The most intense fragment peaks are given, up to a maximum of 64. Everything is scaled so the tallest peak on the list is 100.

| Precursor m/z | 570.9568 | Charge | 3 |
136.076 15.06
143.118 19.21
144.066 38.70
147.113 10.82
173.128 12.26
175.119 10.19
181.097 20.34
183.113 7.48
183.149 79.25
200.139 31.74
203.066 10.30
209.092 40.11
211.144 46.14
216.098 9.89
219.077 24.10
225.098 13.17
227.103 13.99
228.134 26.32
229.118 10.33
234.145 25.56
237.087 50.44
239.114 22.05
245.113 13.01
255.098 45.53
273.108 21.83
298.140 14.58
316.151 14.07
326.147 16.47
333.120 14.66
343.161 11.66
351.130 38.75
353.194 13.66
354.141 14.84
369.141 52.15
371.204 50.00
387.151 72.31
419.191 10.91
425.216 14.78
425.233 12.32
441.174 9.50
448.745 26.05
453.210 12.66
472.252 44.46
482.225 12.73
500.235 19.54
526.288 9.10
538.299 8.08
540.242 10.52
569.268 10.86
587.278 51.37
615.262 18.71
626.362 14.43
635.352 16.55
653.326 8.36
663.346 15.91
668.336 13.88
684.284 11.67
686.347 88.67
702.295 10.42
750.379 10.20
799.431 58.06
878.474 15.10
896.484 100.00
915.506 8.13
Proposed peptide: (ac)-ETNLDSLPLVDTHSK 99%
Chemical formula: C73H119N19O28; Share of listed intensity explained: 76%; Cleavages seen: 13 of 14
Matched peaks: 144.066 a1, 147.113 y1, 183.149 internal LP-CO, 200.139 internal NL-CO, 203.066 internal DS, 211.144 internal LP, 216.098 internal TN, 225.098 internal HS, 228.134 internal NL, 229.118 internal LD, 234.145 y2, 239.114 internal TH, 245.113 a2, 255.098 b2-H2O, 273.108 b2, 298.140 internal LDS-H2O, 316.151 internal LDS, 326.147 internal THS, 343.161 internal NLD, 353.194 y3-H2O, 354.141 internal DTH, 369.141 b3-H2O, 371.204 y3, 387.151 b3, 441.174 internal DTHS, 448.745 y8^2, 453.210 internal VDTH, 472.252 y4, 482.225 b4-H2O, 500.235 b4, 526.288 internal PLVDT, 569.268 y5-H2O, 587.278 y5, 615.262 b5, 663.346 internal PLVDTH, 668.336 y6-H2O, 684.284 b6-H2O, 686.347 y6, 702.295 b6, 799.431 y7, 878.474 y8-H2O, 896.484 y8

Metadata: This sample is of Homo sapiens origin. Experimental condition: clinical group: histologically normal; time: fetal; material: gut; extract: SDS-PAGE gel protein fractionation; method: gel fractionation, LTQ Orbitrap Velos; fraction: 13. The protein sample was treated with trypsin for digestion. The fragments were produced by HCD.